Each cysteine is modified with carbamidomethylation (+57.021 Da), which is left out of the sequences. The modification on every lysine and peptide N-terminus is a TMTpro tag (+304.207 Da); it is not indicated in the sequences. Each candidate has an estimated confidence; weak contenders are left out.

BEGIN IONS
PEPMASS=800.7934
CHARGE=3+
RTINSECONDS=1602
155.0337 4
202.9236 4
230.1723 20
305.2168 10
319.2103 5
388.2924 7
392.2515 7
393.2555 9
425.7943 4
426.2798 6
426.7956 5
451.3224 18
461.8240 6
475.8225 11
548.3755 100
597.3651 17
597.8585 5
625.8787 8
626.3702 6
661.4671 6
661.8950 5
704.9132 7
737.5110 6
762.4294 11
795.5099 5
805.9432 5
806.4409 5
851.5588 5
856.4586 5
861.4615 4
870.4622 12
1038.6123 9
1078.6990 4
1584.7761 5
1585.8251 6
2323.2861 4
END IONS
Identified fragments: 305.2168 is whole tag | 426.2798 is b2^2+ | 451.3224 is y1 | 475.8225 is b3^2+ | 548.3755 is y2 | 597.3651 is b5^2+ | 625.8787 is b6^2+ | 661.4671 is y3 | 704.9132 is b8^2+ | 737.5110 is b1 | 762.4294 is b9^2+ | 805.9432 is b10^2+ | 806.4409 is b10^2+ M+1 | 851.5588 is b2 | 861.4615 is b11-H2O^2+ | 870.4622 is b11^2+ | 1078.6990 is b4
Leading candidate: KNVQDGASDSEIPK
Probability: 0.99
Modifications: only the fixed ones | Molecular formula: C85[13C]21H177N21[15N]6O34 | Bond coverage: 12 of 13 | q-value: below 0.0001 | From protein: Katanin p60 ATPase-containing subunit A-like 1 (Katnal1, Q8K0T4) | Location: 165-178 | Protein's organism: Mus musculus | Precursor neutral mass: 2399.358 Da

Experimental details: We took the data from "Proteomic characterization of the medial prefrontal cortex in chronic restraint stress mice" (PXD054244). The sample originates from Mus musculus. The digestion used trypsin. Spectrometer: Orbitrap Fusion Lumos.